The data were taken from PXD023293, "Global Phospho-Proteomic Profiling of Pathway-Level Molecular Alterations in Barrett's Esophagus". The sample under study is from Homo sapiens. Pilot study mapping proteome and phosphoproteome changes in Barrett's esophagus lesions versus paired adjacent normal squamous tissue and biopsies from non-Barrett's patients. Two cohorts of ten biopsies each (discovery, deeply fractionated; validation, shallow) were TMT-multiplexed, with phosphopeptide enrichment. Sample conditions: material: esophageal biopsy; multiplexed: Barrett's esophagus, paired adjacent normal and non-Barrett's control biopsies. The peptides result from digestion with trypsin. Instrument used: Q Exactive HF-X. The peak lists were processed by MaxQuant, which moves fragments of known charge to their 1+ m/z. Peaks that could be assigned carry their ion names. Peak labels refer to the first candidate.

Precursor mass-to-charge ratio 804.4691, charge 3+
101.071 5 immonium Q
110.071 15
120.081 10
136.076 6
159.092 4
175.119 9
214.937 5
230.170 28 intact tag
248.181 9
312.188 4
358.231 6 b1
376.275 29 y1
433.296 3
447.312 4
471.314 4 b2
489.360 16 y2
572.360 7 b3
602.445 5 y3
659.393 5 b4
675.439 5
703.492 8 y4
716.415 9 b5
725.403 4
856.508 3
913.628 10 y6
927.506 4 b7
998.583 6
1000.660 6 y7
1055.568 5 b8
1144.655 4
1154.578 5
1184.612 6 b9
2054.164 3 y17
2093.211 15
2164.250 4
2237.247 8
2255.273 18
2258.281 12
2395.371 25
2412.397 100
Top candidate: [+229.1629]-QLTSGPNQEQVSPLTLLK[+229.1629] (near certain, 99%)
Modifications: a TMT 6/10/11-plex tag on the N-terminus and a TMT 6/10/11-plex tag on K18; Formula: C101[13C]8H185N25[15N]2O33; Mass error: +0.7 ppm; Explained intensity: 36%; Cleavages seen: 14 of 17; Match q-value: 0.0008; Precursor neutral mass: 2410.385 Da